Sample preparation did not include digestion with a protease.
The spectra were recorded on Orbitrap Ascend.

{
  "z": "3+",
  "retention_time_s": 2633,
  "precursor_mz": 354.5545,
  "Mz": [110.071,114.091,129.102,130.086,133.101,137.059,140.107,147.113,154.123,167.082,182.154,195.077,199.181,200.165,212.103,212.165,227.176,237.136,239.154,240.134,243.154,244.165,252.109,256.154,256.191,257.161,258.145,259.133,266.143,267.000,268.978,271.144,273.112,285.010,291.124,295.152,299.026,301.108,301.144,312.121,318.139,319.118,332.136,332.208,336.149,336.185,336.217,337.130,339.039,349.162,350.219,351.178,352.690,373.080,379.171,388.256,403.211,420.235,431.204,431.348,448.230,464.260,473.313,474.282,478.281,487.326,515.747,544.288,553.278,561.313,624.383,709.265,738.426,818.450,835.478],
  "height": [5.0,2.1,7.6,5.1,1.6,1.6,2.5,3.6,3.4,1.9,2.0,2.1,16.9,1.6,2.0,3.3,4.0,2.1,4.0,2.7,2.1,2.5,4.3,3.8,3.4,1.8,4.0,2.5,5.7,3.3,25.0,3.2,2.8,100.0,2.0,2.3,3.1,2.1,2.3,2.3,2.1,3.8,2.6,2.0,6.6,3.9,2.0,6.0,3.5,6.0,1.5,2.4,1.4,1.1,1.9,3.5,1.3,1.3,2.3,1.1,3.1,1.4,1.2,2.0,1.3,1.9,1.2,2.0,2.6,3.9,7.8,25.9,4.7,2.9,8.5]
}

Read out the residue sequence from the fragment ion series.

In neutral form, the 3+ precursor at m/z 354.5545 has a mass of 1060.642 Da.

In the y series, reading runs from the C-terminus and begins at water plus a proton (19.018):
y1 147.113: +128.095 = K
y3 388.256: +241.143 = possibly L/I + Q
y4 487.326: +99.070 = V
y5 624.383: +137.057 = H
y6 738.426: +114.043 = N
y7 835.478: +97.052 = P
Mass difference, last y ion to MH+: 226.17 = a gap consistent with L/I + L/I

Combined: {226.17}PNHV{241.143}K. These steps give only the mass of each gap.

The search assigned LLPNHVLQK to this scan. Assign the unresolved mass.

226.17: LL, 226.168 by calculation
241.143: LQ, 241.143 by calculation
Total: 1060.639 Da calculated, 1060.642 Da from the precursor.

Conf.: 99%
Ion assignments: [(147.113, "y1"), (388.256, "y3"), (487.326, "y4"), (244.165, "y4^2+"), (624.383, "y5"), (738.426, "y6"), (835.478, "y7"), (227.176, "b2"), (129.102, "y1-H2O"), (130.086, "y1-NH3"), (257.161, "y2-H2O"), (258.145, "y2-NH3"), (818.450, "y7-NH3"), (199.181, "a2"), (110.071, "imm H")]